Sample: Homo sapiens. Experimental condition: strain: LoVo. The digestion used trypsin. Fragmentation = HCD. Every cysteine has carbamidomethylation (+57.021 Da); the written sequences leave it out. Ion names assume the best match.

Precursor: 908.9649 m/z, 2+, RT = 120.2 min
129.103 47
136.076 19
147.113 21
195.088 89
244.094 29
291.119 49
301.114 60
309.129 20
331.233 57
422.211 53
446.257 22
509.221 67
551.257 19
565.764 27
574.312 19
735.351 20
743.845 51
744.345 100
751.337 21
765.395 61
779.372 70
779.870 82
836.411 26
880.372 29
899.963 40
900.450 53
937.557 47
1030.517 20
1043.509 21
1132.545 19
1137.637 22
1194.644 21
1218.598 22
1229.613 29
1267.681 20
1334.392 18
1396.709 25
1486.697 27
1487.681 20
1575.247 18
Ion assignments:
147.113 → y1
331.233 → y3
446.257 → y4
574.312 → y5
937.557 → y8
1137.637 → y10
195.088 → b2
309.129 → b3
422.211 → b4
551.257 → b5
751.337 → b7
880.372 → b8
509.221 → b9++
565.764 → b10++
1486.697 → b13
743.845 → b13++
779.372 → b14++
129.103 → y1-H2O
291.119 → b3-H2O
735.351 → b13-NH3++
899.963 → precursor-H2O++
900.450 → precursor-NH3++
244.094 → internal QD
779.870 → b14++ isotope
Match: HGNLEEAEHLLQDAIK (confidence 99%)
Modified residues: none | Monoisotopic mass: 1815.9115 Da | Precursor mass error: +2.0 ppm | Protein: Pre-mRNA-processing factor 39 (PRPF39, Q86UA1) | Residues: 468-483 | Organism: Homo sapiens | Order taken from the database: H1-G2